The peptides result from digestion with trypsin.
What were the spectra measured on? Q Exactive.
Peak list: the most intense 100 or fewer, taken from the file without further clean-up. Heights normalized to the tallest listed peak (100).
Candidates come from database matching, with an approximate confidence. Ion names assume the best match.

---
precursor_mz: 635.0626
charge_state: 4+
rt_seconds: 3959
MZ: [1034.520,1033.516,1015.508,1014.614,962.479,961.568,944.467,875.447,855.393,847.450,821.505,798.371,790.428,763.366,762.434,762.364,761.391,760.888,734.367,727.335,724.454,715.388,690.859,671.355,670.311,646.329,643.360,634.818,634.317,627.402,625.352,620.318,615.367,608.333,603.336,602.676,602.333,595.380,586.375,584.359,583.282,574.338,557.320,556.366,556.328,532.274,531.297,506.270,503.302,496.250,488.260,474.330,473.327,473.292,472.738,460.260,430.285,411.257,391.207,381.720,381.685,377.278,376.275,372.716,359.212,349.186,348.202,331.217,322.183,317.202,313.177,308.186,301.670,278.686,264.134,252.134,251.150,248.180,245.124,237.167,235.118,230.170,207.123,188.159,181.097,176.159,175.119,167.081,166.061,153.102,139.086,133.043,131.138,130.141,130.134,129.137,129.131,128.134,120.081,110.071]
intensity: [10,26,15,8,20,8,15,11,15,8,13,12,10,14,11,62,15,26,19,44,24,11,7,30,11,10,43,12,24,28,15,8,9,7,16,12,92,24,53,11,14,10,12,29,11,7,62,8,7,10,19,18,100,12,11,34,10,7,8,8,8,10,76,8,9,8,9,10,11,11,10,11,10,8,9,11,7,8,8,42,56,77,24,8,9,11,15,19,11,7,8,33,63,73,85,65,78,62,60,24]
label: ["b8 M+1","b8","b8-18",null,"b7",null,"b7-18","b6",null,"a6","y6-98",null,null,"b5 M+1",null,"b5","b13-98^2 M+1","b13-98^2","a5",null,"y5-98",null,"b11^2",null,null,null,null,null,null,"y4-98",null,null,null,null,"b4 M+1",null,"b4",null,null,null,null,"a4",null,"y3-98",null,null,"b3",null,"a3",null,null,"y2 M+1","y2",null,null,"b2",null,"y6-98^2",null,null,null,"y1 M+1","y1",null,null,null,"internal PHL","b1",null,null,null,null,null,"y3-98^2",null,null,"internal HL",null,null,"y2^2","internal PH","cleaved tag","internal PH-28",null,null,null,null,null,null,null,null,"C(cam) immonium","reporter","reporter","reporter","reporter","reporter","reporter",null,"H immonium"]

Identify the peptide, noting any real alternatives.
(+229.16)-TEAAC(+57.02)LSAPHLAS(+79.97)PPAT(+79.97)PK(+229.16) (99%)

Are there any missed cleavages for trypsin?
None were missed.